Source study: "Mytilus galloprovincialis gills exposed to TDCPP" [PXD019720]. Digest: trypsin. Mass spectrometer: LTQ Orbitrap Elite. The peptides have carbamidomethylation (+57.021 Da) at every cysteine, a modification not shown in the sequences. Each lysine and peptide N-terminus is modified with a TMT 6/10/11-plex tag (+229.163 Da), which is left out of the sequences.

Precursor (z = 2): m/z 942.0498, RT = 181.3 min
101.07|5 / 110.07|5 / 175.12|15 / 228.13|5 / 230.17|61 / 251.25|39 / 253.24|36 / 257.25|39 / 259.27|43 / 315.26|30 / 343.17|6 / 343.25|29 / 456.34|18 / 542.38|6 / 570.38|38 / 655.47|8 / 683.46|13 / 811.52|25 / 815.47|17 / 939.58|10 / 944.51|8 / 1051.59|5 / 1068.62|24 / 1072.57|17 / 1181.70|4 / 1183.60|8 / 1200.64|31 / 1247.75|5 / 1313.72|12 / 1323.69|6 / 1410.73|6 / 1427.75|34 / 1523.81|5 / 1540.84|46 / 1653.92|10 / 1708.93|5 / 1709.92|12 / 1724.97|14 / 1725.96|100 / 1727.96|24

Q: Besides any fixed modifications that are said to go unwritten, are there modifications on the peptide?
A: None to report.

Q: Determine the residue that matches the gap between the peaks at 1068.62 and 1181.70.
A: They sit 113.08 apart, and that matches leucine or isoleucine (L/I) (residue mass 113.08).

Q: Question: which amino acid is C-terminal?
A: The residue is arginine (R).

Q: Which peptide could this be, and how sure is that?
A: LLNIQQELQTLNAR
Confidence: confident
Other possibilities: none

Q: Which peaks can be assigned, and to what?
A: {"immonium Q": 101.07, "y1": 175.12, "internal LN": 228.13, "cleaved tag": 230.17, "a1": 315.26, "y3-NH3": 343.17, "b1": 343.25, "b2": 456.34, "a3": 542.38, "b3": 570.38, "a4": 655.47, "b4": 683.46, "b5": 811.52, "y7": 815.47, "b6": 939.58, "y8": 944.51, "b7-NH3": 1051.59, "b7": 1068.62, "y9": 1072.57, "b8": 1181.70, "y10-NH3": 1183.60, "y10": 1200.64, "y11": 1313.72, "y12-NH3": 1410.73, "y12": 1427.75, "y13-NH3": 1523.81, "y13": 1540.84}

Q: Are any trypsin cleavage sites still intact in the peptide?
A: It has none.

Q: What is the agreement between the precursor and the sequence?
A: Against the calculated m/z of 942.0492, the error is +0.6 ppm.